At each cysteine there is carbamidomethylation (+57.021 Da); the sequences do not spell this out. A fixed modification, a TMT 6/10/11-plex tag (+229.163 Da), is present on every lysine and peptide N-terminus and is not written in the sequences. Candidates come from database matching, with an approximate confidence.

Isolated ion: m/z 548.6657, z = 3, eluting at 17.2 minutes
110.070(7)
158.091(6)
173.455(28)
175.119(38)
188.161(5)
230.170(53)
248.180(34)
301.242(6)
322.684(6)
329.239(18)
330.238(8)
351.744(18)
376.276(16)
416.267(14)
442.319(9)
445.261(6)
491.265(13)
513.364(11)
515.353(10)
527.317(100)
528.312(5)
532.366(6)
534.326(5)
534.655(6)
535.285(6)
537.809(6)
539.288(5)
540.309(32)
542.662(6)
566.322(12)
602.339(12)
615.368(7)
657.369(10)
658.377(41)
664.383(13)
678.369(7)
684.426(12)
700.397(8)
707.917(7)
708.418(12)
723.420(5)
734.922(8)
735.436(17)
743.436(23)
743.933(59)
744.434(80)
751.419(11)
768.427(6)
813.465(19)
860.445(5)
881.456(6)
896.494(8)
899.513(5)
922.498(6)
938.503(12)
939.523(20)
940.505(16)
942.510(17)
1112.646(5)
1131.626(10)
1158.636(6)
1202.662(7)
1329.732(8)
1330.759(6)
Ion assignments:
ion	m/z
y1 +R	175.12
y4(2+) +AVK	351.74
y5(2+) +E	416.27
y8(2+) +GGE	537.81
y9 +G	1131.63
y9(2+)	566.32
y10 +A	1202.66
y11(2+) +L	658.38
b1 +V	329.24
b2 +L	442.32
b3 +A	513.36
b6 +GGG	684.43
b7 +E	813.47
b8 +E	942.51
b11(2+) +AVK	735.44
y1-NH3	158.09
y2-NH3	515.35
a1	301.24
precursor-H2O(3+)	542.66
whole tag	230.17
First choice: VLAGGGEEAVKR
Assignment confidence: 99%
Chemical formula: C66[13C]8H128N18[15N]2O21 | Theoretical neutral mass: 1642.9772 Da | Matched intensity: 33% | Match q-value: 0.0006 | Neutral mass: 1642.975 Da

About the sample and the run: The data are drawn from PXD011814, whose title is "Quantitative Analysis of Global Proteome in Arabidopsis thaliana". The sample comes from Arabidopsis thaliana. Digestion was done with trypsin. Instrument: Q Exactive; fragmentation: HCD.